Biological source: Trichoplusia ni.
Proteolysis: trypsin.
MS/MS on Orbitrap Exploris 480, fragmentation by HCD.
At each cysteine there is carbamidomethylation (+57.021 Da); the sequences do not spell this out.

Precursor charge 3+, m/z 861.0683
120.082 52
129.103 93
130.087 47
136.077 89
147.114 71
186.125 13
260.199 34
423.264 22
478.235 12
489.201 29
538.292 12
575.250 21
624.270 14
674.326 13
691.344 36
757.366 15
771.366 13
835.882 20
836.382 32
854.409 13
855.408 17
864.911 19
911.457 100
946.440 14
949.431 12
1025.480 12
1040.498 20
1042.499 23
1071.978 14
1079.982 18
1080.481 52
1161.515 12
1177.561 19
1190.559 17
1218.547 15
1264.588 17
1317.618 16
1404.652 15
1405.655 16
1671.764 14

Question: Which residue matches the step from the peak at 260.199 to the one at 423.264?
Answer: Observed 163.065, residue mass 163.063, matched to tyrosine (Y).

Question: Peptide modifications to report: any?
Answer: The answer is no.

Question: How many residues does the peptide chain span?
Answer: The peptide is 21 residues long.

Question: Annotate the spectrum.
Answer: 120.082: F immonium, 129.103: y1-H2O, 130.087: y1-NH3, 136.077: Y immonium, 147.114: y1, 186.125: b2, 260.199: y2, 423.264: y3, 478.235: b4, 489.201: PEFD internal, 538.292: y4, 575.250: b5-NH3, 674.326: b6-NH3, 691.344: b6, 771.366: b13++, 835.882: b14++, 836.382: b14++ isotope, 854.409: b7, 855.408: parent-NH3+++, 911.457: y7, 1025.480: b9-NH3, 1040.498: y8, 1042.499: b9, 1079.982: b18++, 1161.515: b19++, 1177.561: y9, 1218.547: y20-NH3++, 1264.588: y10, 1317.618: b11, 1404.652: b12, 1405.655: b12 isotope

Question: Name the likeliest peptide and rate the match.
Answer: KGEYNVYSTFQSHEPEFDYLK (confidence 99%)